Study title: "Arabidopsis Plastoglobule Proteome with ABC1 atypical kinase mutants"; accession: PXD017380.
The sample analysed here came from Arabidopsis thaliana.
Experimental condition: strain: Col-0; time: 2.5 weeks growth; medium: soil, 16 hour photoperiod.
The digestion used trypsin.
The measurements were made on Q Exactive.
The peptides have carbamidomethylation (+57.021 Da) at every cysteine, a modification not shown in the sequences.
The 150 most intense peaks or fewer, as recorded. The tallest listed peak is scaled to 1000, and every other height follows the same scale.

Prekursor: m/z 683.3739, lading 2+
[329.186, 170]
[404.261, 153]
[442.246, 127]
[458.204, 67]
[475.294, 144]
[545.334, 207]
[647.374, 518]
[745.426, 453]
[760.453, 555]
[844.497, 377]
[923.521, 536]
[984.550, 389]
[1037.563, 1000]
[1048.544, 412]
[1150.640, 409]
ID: NTLNYLTAASAVK - 0.99
Molecular formula: C60H100N16O20; Precursor mass error: +2.4 ppm; Intensity explained: 60%; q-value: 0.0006; Residues whose order the peaks leave open: N1-T2, T7-A8, A9-K13
Identified fragments: y5 (475.294), y7 (647.374), y8 (760.453), y9 (923.521), y10 (1037.563), y11 (1150.640), b3 (329.186)